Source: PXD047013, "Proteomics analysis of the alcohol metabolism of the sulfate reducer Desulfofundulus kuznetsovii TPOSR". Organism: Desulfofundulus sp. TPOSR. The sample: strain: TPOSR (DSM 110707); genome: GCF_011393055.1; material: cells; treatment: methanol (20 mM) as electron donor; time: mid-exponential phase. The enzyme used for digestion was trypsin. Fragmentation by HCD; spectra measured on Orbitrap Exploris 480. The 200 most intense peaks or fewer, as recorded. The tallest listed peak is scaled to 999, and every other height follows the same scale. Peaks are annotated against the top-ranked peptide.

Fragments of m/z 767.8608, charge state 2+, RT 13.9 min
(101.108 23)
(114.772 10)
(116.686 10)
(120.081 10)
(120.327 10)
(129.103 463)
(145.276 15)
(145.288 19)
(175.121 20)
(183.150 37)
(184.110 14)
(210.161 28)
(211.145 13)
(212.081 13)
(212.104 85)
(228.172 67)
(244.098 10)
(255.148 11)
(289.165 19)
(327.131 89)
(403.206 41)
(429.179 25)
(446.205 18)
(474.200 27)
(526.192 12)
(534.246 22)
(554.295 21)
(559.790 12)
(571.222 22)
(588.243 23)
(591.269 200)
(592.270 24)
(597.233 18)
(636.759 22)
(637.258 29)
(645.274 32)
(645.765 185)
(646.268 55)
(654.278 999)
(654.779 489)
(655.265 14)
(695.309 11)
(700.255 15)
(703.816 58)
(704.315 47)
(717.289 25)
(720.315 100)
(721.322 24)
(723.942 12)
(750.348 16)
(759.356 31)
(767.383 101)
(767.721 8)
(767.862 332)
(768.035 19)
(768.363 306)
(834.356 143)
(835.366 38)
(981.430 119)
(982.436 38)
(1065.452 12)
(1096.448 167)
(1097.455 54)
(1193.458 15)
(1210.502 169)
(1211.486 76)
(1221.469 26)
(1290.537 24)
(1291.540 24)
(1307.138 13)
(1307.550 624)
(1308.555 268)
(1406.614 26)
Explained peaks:
175.121 y1+
289.165 y2+
403.206 y3+
534.246 y4+
591.269 y5+
720.315 y6+
834.356 y7+
981.430 y8+
1096.448 y9+
1210.502 y10+
1307.550 y11+
654.278 y11++
1406.614 y12+
703.816 y12++
228.172 b2+
554.295 b5+
1193.458 y10-NH3+
597.233 y10-NH3++
1290.537 y11-NH3+
645.274 y11-H2O++
645.765 y11-NH3++
695.309 y12-NH3++
210.161 b2-H2O+
211.145 b2-NH3+
101.108 a1+
759.356 precursor-NH3++
767.862 precursor++
184.110 int(PN-CO)
212.104 int(PN)
327.131 int(PND)
474.200 int(PNDF)
588.243 int(PNDFN)
717.289 int(PNDFNE)
120.081 F immonium
592.270 y5+ iso1
646.268 y11-NH3++ iso1
654.779 y11++ iso1
704.315 y12++ iso1
721.322 y6+ iso1
768.363 precursor++ iso1
835.366 y7+ iso1
982.436 y8+ iso1
1097.455 y9+ iso1
1291.540 y11-NH3+ iso1
1308.555 y11+ iso1
Best match: KVPNDFNEGMNNR
Conf.: very strong
Alternatives: none
Formula: C63H99N21O22S; Precursor error: +5.0 ppm; Share of listed intensity explained: 83%; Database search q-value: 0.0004; From protein: 4Fe-4S dicluster domain-containing protein (GFC01_12465, A0A6N7ISM0); Location: 257-269; Measured neutral mass: 1533.707 Da; Order not shown by the fragments: none